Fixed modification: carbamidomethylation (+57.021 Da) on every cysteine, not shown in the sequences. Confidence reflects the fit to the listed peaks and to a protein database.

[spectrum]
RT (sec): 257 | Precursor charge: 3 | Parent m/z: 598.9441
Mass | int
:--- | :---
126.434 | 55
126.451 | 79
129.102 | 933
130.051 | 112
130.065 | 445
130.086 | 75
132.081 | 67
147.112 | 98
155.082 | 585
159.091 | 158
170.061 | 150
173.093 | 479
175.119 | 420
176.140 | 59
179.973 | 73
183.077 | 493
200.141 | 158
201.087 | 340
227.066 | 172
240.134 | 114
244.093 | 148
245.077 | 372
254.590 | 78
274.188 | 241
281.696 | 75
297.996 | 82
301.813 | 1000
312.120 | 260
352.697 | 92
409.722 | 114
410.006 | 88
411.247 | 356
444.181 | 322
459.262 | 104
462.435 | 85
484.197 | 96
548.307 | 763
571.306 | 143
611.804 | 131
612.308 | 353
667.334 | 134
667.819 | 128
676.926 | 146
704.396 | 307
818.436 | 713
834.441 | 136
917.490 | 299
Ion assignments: 175.12 (y1) | 274.19 (y2) | 411.25 (y3) | 548.31 (y4) | 704.40 (y6) | 352.70 (y6(2+)) | 818.44 (y7) | 409.72 (y7(2+)) | 917.49 (y8) | 459.26 (y8(2+)) | 611.80 (y11(2+)) | 201.09 (b2) | 667.33 (y12-NH3(2+)) | 183.08 (b2-H2O) | 312.12 (b3-H2O) | 173.09 (a2) | 227.07 (ED-H2O internal) | 244.09 (DQ internal) | 245.08 (ED internal)
Ranked matches:
1. EAEDQGTM[+15.9949]VNGVHHVR [99%]
PTMs: oxidation on M8
Formula: C72H115N25O27S
Calculated mass: 1793.8115 Da
Precursor mass error: -0.6 ppm
Taxon: Sordaria macrospora
Precursor neutral mass: 1793.810 Da
Stretches of unproven order: E1-A2, E3-Q5, G6-M8, G11-V12

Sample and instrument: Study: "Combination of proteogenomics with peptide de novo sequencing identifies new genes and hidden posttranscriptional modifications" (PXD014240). The origin of the sample is Sordaria macrospora. Experimental condition: strain: R19027 (wild type); genotype: wild type; genome: PRJNA391581; material: mycelium; time: 7 days; medium: BMM liquid medium; method: trypsin digestion, pH 8. Proteins were subjected to digestion with trypsin.